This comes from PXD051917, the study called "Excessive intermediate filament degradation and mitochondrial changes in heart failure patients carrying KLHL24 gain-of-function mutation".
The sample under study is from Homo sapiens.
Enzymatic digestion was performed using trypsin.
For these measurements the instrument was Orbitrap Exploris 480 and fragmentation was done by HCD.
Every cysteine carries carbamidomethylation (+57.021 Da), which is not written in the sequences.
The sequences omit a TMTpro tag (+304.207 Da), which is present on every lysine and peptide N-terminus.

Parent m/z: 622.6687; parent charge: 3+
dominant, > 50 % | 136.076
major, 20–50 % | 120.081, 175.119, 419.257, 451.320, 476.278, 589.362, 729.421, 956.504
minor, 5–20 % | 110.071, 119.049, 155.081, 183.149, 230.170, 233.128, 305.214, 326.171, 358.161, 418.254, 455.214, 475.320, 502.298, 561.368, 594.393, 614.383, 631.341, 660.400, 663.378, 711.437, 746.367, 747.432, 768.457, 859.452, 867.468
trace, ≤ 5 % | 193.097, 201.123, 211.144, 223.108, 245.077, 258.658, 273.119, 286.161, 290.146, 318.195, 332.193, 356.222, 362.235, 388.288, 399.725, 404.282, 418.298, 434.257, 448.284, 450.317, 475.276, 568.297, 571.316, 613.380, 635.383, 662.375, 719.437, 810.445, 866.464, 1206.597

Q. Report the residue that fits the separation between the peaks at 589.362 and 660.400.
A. For a gap of 71.038, the match is alanine (A), with residue mass 71.037.

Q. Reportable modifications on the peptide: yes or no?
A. No, none.

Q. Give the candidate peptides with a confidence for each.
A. GNLASYPIDELVDR (prob. 0.99)

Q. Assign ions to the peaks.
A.
175.119 y1+
290.146 y2+
502.298 y4+
631.341 y5+
746.367 y6+
859.452 y7+
956.504 y8+
1206.597 y10+
362.235 b1+
476.278 b2+
589.362 b3+
660.400 b4+
747.432 b5+
273.119 y2-NH3+
729.421 b5-H2O+
448.284 a2+
561.368 a3+
719.437 a5+
183.149 PI-CO internal
211.144 PI internal
245.077 DE internal
326.171 PID internal
358.161 IDE internal
455.214 PIDE internal
568.297 PIDEL internal
136.076 imm. Y
305.214 intact tag

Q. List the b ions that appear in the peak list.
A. b1, b2, b3, b4 and b5.